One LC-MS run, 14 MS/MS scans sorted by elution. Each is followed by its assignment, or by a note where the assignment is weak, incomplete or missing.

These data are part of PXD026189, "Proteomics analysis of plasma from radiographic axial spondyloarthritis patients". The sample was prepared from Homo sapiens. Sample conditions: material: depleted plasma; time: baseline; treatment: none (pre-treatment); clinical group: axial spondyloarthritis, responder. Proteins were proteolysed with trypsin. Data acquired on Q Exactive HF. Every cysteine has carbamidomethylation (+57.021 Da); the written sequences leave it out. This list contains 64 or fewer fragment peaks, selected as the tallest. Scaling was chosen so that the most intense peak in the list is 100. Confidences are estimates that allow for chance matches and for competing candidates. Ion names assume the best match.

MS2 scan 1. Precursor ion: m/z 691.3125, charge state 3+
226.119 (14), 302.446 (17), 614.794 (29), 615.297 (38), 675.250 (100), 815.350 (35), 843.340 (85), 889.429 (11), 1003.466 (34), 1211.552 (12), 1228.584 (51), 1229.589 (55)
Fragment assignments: int(PQ) = 226.119, y12++ = 614.794, y12++ isotope = 615.297, b5 = 675.250, a7 = 815.350, b7 = 843.340, y9 = 889.429, y10 = 1003.466, y12-NH3 = 1211.552, y12 = 1228.584, y12 isotope = 1229.589
Interpretation: RECDNPAPQNGGASCPGRK selected as M+1
Probability: 0.60

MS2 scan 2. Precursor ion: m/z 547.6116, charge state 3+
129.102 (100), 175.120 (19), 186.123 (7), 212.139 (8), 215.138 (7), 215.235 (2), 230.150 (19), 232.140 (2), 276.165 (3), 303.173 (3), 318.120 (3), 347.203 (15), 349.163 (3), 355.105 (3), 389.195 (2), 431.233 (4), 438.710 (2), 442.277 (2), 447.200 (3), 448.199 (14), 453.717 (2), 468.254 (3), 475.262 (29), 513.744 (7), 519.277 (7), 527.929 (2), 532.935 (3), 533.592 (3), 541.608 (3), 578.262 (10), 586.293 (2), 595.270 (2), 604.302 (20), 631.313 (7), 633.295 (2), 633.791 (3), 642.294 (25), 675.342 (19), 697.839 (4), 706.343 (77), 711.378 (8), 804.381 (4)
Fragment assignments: y1 = 175.120, b2-H2O = 212.139, b2 = 230.150, y2 = 276.165, y3 = 347.203, y8-H2O++ = 448.199, y4 = 475.262, y9++ = 513.744, p-H2O+++ = 541.608, y10++ = 578.262, y5-H2O = 586.293, y5 = 604.302, y11-H2O++ = 633.295, y11-H2O++ isotope = 633.791, y11++ = 642.294, y6 = 675.342, y12++ = 706.343
Interpretation: TKKQELSEAEQATR and a sodium ion in place of a proton (+21.982 Da), position not fixed by the fragments
Probability: 0.90

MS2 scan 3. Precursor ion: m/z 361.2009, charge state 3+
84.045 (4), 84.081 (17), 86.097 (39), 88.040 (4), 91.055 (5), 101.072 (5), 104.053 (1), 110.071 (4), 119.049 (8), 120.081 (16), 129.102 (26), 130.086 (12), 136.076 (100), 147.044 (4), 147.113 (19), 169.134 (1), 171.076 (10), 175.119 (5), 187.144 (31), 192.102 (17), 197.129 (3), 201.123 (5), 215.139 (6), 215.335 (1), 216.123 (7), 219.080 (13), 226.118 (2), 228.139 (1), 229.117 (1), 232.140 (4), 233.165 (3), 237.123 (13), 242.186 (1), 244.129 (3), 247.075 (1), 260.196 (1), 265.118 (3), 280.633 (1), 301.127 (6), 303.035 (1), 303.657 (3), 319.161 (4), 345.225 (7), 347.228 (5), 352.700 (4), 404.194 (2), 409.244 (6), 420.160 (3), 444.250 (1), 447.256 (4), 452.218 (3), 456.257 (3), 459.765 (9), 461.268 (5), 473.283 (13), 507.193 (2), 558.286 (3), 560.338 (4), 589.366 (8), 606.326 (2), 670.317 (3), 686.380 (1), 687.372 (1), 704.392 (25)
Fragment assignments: Imm-K-NH3 = 84.081, Imm-L/I = 86.097, y1-H2O = 129.102, y1-NH3 = 130.086, Imm-Y = 136.076, y1 = 147.113, int(TL-CO) = 187.144, int(TL-H2O) = 197.129, int(SL) = 201.123, int(TL) = 215.139, int(LN[+0.9840]) = 229.117, a2 = 237.123, y2-H2O = 242.186, int(N[+0.9840]K) = 244.129, y2 = 260.196, b2 = 265.118, y3 = 347.228, y6++ = 352.700, y7++ = 409.244, y8++ = 459.765, y4 = 461.268, y5 = 589.366, y6-H2O = 686.380, y6-NH3 = 687.372, y6 = 704.392
Interpretation: YTLN[+0.9840]KNSLK
Probability: 0.99
Bond coverage: 8 of 8

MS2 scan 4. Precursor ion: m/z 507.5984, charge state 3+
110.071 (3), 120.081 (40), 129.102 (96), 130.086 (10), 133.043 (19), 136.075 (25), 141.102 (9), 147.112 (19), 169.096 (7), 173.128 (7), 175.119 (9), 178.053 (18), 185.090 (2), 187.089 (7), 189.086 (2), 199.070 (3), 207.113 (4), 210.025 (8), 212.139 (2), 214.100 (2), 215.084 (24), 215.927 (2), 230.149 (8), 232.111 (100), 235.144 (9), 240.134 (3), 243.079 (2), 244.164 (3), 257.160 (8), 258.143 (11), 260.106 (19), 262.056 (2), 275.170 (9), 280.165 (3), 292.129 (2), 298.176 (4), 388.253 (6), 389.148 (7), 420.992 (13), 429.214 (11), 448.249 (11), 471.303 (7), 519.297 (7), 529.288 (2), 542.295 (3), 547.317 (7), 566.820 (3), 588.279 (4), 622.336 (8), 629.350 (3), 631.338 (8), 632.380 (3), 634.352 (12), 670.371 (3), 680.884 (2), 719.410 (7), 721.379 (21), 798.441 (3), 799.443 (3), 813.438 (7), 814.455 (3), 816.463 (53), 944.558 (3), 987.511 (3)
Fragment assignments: y1-H2O = 129.102, y1-NH3 = 130.086, a1 = 133.043, y1 = 147.112, int(PS) = 185.090, int(ST) = 189.086, int(TK-H2O) = 212.139, int(TK) = 230.149, a2 = 232.111, y2-H2O = 257.160, y2-NH3 = 258.143, b2 = 260.106, y2 = 275.170, int(PSL-H2O) = 280.165, int(PSL) = 298.176, y3 = 388.253, b3 = 389.148, int(PSLM) = 429.214, y4 = 519.297, y10++ = 566.820, y11-H2O++ = 622.336, y11++ = 631.338, y5 = 632.380, y12++ = 680.884, y6 = 719.410, y7-H2O = 798.441, y7-NH3 = 799.443, y7 = 816.463, y8 = 944.558
Interpretation: CVQ[+0.9840]STKPSLMIQK
Probability: 0.99
Bond coverage: 11 of 12

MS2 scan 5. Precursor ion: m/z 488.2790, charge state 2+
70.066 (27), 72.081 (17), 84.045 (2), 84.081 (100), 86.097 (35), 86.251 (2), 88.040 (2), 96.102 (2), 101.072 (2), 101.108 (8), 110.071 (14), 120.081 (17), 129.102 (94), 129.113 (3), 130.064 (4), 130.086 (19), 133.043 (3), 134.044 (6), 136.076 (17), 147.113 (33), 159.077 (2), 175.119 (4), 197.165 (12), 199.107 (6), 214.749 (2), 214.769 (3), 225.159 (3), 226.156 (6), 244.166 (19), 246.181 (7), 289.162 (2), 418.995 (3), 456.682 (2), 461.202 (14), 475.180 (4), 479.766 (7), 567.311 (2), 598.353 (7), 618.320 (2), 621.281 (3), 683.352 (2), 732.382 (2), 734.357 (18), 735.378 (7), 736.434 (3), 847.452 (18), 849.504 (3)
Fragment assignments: Imm-V = 72.081, Imm-K-NH3 = 84.081, Imm-L/I = 86.097, Imm-D = 88.040, a1 = 101.108, y1-H2O = 129.102, y1-NH3 = 130.086, Imm-Y = 136.076, y1 = 147.113, b2-NH3 = 225.159, y2 = 246.181, int(N[-17.0265]DYV) = 475.180, p-NH3++ = 479.766, b5 = 567.311, y5 = 621.281, y7 = 847.452
Interpretation: KLIN[-17.0265]DYVK
Probability: 0.70

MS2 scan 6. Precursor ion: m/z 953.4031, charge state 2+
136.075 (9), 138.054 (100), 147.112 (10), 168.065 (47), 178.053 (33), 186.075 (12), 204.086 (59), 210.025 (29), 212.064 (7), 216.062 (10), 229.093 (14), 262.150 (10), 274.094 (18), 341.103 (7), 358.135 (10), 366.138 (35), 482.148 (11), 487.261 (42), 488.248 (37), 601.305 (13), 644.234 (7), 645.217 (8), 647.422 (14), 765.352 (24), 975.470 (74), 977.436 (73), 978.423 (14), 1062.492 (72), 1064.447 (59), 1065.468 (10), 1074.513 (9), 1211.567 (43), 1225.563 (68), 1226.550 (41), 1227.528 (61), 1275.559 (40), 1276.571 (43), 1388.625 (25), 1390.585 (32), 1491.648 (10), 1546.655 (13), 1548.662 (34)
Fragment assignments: Imm-Y = 136.075, b2-NH3 = 212.064, b2 = 229.093, y2 = 262.150, b3 = 358.135, y4 = 487.261, y6 = 765.352, y8 = 977.436, y10 = 1227.528, y11 = 1390.585, y12 = 1491.648, y13 = 1548.662
Interpretation: NNEGTYYSPN[+0.9840]YN[+0.9840]PQSR
Probability: 0.60
Competing matches: NNEGTYYSPN[+0.9840]YNPQ[+0.9840]SR (0.35)

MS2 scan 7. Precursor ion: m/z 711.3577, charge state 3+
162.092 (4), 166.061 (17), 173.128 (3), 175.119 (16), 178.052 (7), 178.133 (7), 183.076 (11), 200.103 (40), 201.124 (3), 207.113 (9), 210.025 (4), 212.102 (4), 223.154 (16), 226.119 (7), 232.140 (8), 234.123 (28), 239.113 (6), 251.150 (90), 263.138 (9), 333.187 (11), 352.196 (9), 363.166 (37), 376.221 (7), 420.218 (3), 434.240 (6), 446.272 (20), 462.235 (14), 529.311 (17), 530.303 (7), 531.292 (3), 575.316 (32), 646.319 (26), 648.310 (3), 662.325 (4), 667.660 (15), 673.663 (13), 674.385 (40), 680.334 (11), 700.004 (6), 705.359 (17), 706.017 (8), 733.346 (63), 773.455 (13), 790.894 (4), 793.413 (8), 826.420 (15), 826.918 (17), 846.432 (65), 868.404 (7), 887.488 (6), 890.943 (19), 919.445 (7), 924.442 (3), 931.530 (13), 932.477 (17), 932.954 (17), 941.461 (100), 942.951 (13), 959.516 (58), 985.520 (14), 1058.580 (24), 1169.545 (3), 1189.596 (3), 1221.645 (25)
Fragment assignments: int(TV-CO) = 173.128, y1 = 175.119, int(AQ) = 200.103, int(TV) = 201.124, a2 = 223.154, y2 = 232.140, int(HT) = 239.113, b2 = 251.150, y3 = 333.187, b3 = 352.196, y4 = 446.272, y5 = 575.316, b6-H2O = 662.325, y18+++ = 673.663, y6 = 674.385, b6 = 680.334, p-H2O+++ = 705.359, y7 = 773.455, y14++ = 790.894, b7 = 793.413, y15++ = 826.420, y15++ isotope = 826.918, y16++ = 890.943, y9 = 931.530, y17-NH3++ = 932.954, y17++ = 941.461
Interpretation: LHTEAQIQEEGTVVELTGR + a sodium ion in place of a proton (+21.982 Da) (site open)
Probability: 0.90

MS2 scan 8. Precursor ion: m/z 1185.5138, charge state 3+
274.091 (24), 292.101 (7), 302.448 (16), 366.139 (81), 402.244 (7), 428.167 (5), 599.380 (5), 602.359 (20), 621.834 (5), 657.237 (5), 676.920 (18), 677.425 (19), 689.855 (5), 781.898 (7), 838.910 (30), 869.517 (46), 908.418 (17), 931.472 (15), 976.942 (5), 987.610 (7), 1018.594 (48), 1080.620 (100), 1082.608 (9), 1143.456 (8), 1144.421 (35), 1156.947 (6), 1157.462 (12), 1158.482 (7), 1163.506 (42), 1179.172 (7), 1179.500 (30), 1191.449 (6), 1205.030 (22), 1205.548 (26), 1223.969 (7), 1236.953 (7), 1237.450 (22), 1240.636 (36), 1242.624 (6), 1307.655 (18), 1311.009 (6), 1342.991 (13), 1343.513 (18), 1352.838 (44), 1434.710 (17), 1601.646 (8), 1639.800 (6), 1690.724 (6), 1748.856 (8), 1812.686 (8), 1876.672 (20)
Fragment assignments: y4 = 402.244, b3-NH3 = 428.167, y6 = 602.359, y16++ = 781.898, y9 = 869.517, y19++ = 976.942, y11 = 1080.620, p-H2O+++ = 1179.500, y24++ = 1205.548, y12 = 1240.636, b24++ = 1343.513, y14 = 1434.710, b32++ = 1690.724
Interpretation: QCRPNGMWDGETAVCDN[+0.9840]GAGHCPNPGISLGAVR
Probability: 0.60
Competing matches: QCRPN[+0.9840]GMWDGETAVCDNGAGHCPNPGISLGAVR (0.05)

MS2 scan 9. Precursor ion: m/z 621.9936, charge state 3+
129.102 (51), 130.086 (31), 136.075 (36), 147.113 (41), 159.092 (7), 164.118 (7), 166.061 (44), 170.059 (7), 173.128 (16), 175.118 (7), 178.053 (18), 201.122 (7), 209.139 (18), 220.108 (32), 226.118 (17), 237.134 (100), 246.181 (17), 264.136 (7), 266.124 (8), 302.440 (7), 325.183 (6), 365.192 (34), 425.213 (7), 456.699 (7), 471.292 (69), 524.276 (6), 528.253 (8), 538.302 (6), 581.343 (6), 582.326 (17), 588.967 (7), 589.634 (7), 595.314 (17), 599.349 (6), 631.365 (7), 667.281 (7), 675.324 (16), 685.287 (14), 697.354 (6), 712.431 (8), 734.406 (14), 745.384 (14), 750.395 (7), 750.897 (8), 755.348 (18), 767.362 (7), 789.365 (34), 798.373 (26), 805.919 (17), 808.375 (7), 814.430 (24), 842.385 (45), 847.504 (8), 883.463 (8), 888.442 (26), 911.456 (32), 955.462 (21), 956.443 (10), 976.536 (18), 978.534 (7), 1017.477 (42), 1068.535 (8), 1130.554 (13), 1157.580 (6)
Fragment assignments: none
Interpretation: unknown

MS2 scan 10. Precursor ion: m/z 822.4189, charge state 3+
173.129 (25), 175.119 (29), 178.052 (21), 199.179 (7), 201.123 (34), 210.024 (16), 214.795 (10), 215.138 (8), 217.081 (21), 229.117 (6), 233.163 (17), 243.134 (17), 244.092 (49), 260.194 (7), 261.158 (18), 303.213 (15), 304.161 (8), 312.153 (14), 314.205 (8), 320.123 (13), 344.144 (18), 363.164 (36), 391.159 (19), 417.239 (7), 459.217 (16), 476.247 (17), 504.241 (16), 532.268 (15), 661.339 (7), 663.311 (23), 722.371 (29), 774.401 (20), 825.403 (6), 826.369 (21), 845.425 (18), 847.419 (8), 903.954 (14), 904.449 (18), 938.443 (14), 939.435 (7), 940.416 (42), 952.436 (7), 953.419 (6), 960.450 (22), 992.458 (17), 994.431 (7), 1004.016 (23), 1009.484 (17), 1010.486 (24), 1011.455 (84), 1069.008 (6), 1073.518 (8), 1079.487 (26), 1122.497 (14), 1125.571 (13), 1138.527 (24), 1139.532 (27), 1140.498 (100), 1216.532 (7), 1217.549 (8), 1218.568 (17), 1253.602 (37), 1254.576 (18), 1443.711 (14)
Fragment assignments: b2 = 217.081, y2 = 260.194, b3-H2O = 312.153, y3-NH3 = 314.205, y12++ = 722.371, y14++ = 847.419, y15++ = 903.954, y15++ isotope = 904.449, y17++ = 1004.016
Interpretation: TN[+0.9840]LESILSYPKDFTCVHQALK
Probability: 0.80

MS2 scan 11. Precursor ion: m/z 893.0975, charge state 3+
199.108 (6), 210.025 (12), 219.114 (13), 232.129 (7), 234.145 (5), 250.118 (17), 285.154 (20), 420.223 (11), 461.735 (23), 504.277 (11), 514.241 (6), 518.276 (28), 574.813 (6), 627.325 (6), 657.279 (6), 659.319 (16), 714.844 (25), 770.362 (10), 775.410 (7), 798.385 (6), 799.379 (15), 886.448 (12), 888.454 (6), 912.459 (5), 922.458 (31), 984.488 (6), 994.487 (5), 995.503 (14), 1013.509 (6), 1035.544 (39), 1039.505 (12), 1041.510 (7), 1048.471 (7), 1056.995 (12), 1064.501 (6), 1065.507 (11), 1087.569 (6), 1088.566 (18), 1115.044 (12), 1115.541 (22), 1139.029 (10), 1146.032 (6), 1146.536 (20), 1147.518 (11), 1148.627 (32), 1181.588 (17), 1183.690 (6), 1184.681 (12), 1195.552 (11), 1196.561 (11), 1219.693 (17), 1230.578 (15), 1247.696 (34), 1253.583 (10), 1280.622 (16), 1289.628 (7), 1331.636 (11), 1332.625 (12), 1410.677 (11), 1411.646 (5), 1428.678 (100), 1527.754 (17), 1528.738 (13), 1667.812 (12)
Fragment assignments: y2 = 232.129, b3 = 285.154, y17++ = 1041.510, y18++ = 1115.044, y18++ isotope = 1115.541, y10 = 1181.588, y19++ = 1196.561, y20++ = 1253.583, y21-NH3++ = 1280.622, y14 = 1667.812
Interpretation: VANYFDWISYHVGRPFISQ[+0.9840]YNV selected as M+1
Probability: 0.55
Competing matches: VAN[+0.9840]YFDWISYHVGRPFISQ[+0.9840]YNV (0.20)

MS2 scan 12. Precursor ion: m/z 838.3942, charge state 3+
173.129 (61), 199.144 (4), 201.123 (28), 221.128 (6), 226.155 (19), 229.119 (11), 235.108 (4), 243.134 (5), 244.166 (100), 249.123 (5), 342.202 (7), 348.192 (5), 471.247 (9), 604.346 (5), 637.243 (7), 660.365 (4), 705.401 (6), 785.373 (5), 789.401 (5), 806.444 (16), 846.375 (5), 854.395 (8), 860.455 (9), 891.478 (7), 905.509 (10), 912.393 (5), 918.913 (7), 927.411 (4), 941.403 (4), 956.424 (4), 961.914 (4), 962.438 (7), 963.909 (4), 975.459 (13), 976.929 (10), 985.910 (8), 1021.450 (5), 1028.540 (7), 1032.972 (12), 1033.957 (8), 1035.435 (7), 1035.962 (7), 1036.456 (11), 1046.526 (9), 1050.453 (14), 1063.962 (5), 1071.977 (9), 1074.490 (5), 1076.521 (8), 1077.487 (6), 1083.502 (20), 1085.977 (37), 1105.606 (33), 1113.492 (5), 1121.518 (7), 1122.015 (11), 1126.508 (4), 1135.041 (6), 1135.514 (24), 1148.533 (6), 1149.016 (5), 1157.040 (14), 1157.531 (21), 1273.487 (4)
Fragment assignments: a2 = 173.129, b2 = 201.123, int(FT-CO) = 221.128, y2-H2O = 226.155, int(DL) = 229.119, int(LE) = 243.134, y2 = 244.166, int(FT) = 249.123, b3 = 348.192, y15++ = 854.395, y8 = 891.478, y16++ = 918.913, b16++ = 941.403, y17++ = 975.459, b17++ = 976.929, y9 = 1028.540, y18++ = 1032.972, b18++ = 1050.453, y19-H2O++ = 1074.490, y19++ = 1083.502, b19++ = 1085.977, b20-H2O++ = 1126.508, b20++ = 1135.514, y20-NH3++ = 1148.533, y20++ = 1157.040, b11 = 1273.487
Interpretation: SLFTDLEAENDVLHCVAFAVPK, carrying a calcium ion in place of two protons (+37.947 Da) at an undetermined site
Probability: 0.90

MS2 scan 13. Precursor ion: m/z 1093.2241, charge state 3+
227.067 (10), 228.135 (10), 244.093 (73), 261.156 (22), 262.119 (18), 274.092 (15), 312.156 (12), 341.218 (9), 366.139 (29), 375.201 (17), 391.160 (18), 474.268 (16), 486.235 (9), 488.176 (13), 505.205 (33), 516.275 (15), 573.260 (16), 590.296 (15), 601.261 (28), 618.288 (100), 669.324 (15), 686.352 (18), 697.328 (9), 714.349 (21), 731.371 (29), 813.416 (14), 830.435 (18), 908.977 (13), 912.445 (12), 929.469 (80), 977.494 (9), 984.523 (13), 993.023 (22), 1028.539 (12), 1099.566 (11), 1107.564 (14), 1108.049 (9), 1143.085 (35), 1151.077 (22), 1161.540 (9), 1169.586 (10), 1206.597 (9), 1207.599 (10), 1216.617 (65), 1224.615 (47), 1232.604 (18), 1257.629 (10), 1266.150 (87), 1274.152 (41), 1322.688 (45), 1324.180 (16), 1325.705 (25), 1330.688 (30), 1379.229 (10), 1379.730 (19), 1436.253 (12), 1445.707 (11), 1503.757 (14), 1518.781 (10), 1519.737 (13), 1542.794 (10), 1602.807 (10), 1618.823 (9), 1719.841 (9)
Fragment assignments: none
Interpretation: no peptide assigned

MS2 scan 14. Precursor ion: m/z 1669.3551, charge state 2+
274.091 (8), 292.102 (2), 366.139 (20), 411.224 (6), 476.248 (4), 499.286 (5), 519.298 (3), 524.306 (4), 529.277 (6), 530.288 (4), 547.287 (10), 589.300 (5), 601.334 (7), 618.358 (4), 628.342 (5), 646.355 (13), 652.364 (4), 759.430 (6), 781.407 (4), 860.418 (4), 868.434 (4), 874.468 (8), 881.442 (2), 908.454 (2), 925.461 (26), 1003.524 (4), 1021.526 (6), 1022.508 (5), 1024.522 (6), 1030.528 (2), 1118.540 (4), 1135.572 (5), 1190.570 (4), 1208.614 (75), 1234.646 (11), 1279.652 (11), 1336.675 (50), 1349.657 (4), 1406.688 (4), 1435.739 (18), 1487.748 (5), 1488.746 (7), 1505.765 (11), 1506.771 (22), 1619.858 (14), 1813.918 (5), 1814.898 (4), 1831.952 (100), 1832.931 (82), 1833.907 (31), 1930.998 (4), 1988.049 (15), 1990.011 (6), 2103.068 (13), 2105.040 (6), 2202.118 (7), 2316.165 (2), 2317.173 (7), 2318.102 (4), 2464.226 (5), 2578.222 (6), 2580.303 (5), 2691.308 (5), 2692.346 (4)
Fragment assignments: y3 = 411.224, b5 = 476.248, y4 = 524.306, b6-H2O = 529.277, b6 = 547.287, a7 = 618.358, b7-H2O = 628.342, b7 = 646.355, y5 = 652.364, b8 = 759.430, y6 = 781.407, y7 = 868.434, b9 = 874.468, y8 = 925.461, b10-H2O = 1003.524, b10 = 1021.526, y9 = 1024.522, b11-NH3 = 1118.540, b11 = 1135.572, y11 = 1208.614, b12 = 1234.646, y12 = 1279.652, y13 = 1336.675, b13 = 1349.657, b14 = 1406.688, y14 = 1435.739, y29++ = 1487.748, b15-NH3 = 1488.746, b15 = 1505.765, y15 = 1506.771, y16 = 1619.858, b18-NH3 = 1813.918, y18-NH3 = 1814.898, y18 = 1831.952, y19 = 1930.998, y20 = 1988.049, y21 = 2103.068, y22 = 2202.118, y23 = 2316.165, y23 isotope = 2317.173, y25 = 2578.222, y26 = 2691.308
Interpretation: FGSALAVLDFNVDGVPDLAVGAPSVGSEQLTYK selected as M+1
Probability: 0.99
Bond coverage: 25 of 32